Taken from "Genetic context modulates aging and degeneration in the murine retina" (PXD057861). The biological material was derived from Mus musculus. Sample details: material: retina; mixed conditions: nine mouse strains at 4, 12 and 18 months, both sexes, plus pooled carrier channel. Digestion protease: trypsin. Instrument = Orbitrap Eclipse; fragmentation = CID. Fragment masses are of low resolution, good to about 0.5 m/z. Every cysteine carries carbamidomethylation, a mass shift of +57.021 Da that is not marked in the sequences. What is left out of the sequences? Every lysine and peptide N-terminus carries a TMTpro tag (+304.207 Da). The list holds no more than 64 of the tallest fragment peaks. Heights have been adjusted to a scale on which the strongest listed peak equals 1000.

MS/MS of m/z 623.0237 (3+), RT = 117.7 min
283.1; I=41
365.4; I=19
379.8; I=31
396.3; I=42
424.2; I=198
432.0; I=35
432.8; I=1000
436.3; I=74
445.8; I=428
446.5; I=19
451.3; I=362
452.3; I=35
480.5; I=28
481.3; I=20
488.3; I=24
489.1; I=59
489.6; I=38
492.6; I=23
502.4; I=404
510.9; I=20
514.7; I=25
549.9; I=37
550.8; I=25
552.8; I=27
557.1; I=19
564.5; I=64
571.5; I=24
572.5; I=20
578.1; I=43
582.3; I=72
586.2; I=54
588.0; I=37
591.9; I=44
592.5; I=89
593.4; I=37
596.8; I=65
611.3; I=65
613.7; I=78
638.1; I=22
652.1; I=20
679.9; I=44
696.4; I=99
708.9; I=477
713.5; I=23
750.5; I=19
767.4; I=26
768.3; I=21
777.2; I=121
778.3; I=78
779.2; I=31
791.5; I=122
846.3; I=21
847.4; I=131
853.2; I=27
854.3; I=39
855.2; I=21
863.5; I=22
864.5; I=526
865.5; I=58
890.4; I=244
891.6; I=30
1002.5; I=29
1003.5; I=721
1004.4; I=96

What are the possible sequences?
WWNVLPANMK [99%]

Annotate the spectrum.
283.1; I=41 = none
365.4; I=19 = none
379.8; I=31 = none
396.3; I=42 = none
424.2; I=198 = y5-NH3 2+ or y5-H2O 2+
432.0; I=35 = none
432.8; I=1000 = y5 2+
436.3; I=74 = none
445.8; I=428 = b4 2+
446.5; I=19 = none
451.3; I=362 = y1
452.3; I=35 = y1 iso1
480.5; I=28 = none
481.3; I=20 = none
488.3; I=24 = none
489.1; I=59 = none
489.6; I=38 = none
492.6; I=23 = none
502.4; I=404 = b5 2+
510.9; I=20 = none
514.7; I=25 = none
549.9; I=37 = none
550.8; I=25 = none
552.8; I=27 = none
557.1; I=19 = none
564.5; I=64 = none
571.5; I=24 = none
572.5; I=20 = none
578.1; I=43 = none
582.3; I=72 = y2
586.2; I=54 = none
588.0; I=37 = none
591.9; I=44 = none
592.5; I=89 = none
593.4; I=37 = none
596.8; I=65 = none
611.3; I=65 = none
613.7; I=78 = none
638.1; I=22 = none
652.1; I=20 = none
679.9; I=44 = none
696.4; I=99 = y3
708.9; I=477 = b9 2+
713.5; I=23 = none
750.5; I=19 = none
767.4; I=26 = y4
768.3; I=21 = none
777.2; I=121 = none
778.3; I=78 = none
779.2; I=31 = none
791.5; I=122 = b3
846.3; I=21 = none
847.4; I=131 = y5-NH3
853.2; I=27 = none
854.3; I=39 = none
855.2; I=21 = none
863.5; I=22 = none
864.5; I=526 = y5
865.5; I=58 = y5 iso1
890.4; I=244 = b4
891.6; I=30 = b4 iso1
1002.5; I=29 = none
1003.5; I=721 = b5
1004.4; I=96 = b5 iso1

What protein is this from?
Endosome/lysosome-associated apoptosis and autophagy regulator family member 2 (Elapor2, Q3UZV7), residues 441 to 450.